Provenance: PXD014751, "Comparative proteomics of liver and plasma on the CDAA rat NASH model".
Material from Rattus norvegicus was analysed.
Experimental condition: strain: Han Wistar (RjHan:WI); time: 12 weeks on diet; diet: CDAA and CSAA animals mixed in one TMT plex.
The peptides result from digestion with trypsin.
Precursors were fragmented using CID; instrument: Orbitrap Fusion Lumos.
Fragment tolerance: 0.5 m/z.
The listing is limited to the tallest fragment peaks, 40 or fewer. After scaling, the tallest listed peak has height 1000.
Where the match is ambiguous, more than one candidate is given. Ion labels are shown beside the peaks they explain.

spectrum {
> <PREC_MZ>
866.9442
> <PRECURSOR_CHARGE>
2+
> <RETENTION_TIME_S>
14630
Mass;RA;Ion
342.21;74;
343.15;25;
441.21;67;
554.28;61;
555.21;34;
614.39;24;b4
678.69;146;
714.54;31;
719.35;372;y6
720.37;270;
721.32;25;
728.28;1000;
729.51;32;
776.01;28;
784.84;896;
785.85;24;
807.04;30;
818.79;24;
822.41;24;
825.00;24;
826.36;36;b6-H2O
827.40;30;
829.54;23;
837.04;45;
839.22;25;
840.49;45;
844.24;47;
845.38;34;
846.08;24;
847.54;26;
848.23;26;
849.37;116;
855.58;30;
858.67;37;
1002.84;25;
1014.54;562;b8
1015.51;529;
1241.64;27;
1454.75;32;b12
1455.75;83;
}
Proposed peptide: (tmt)-AEALDDGLPEDVLF
Conf.: probable, 90%
Intensity explained: 20%
Bonds covered: 3 of 13
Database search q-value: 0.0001
Residues the ladder does not order: A1-L4, D5-L8, P9-V12, L13-F14